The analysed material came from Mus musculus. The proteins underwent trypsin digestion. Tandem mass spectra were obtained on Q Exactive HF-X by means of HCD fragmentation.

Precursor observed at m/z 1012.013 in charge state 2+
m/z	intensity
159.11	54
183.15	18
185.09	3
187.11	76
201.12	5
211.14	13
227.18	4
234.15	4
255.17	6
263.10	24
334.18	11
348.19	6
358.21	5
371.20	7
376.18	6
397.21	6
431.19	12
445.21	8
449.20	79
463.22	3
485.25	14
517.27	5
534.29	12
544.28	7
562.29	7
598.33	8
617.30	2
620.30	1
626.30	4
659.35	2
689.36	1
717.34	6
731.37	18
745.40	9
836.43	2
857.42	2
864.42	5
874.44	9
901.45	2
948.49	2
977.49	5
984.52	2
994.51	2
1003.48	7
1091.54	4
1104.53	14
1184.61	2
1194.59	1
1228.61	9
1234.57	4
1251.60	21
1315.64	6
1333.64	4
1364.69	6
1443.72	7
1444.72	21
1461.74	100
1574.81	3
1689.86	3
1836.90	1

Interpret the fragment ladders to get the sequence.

A precursor at m/z 1012.013 with charge 2+ means a neutral mass of 2022.011 Da.

We read the y series from the C-terminus, starting from water plus a proton (19.018):
y2 234.15: +215.13 = a gap (could be K + S, in either order)
y3 371.20: +137.05 = H
y4 485.25: +114.05 = N
y5 598.33: +113.08 = L/I
y6 745.40: +147.07 = F
y7 874.44: +129.04 = E
y8 1003.48: +129.04 = E
y9 1104.53: +101.05 = T
y10 1251.60: +147.07 = F
y11 1364.69: +113.09 = L/I
y12 1461.74: +97.05 = P
y14 1689.86: +228.12 = a gap (could be D + L/I, or E + V, in either order)
What is left from the last y ion to MH+: 333.16 = a gap (could be F + W, in either order)

b ladder, starting at 1.007 for a proton, read from the N-terminus:
b2 187.11: +186.10 = a gap (could be S + V, in either order)
b3 334.18: +147.07 = F
b4 449.20: +115.02 = D
b5 562.29: +113.09 = L/I
b6 659.35: +97.06 = P

The steps fix [186.10]FDLPLFTEEFLNH[215.13], where a mass stands for residues that they leave open. L stands for leucine or isoleucine, which have the same mass.

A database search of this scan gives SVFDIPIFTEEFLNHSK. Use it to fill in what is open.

186.10 = SV (calculated 186.100)
215.13 = SK (calculated 215.127)
Whole peptide: calculated 2022.010 Da, measured 2022.011.

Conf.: confident
Peak labels: 1461.74 [y12]; 449.20 [b4]; 187.11 [b2]; 159.11 [a2]; 263.10 [FD internal]; 1251.60 [y10]; 1444.72 [y12-NH3]; 731.37 [y12 2+]; 183.15 [IP-CO internal]; 1104.53 [y9]; 485.25 [y4]; 211.14 [IP internal]; 431.19 [b4-H2O]; 534.29 [a5]; 334.18 [b3]; 874.44 [y7]; 745.40 [y6]; 598.33 [y5]; 371.20 [y3]; 1443.72 [y12-H2O]; 1003.48 [y8]; 544.28 [b5-H2O]; 562.29 [b5]; 1364.69 [y11]; 376.18 [FDI internal]; 358.21 [PIF internal]; 234.15 [y2]; 1234.57 [y10-NH3]; 626.30 [y10 2+]; 1689.86 [y14]; 659.35 [b6]; 836.43 [y14-H2O 2+]; 857.42 [y7-NH3]; 617.30 [y10-H2O 2+]; 1836.90 [y15]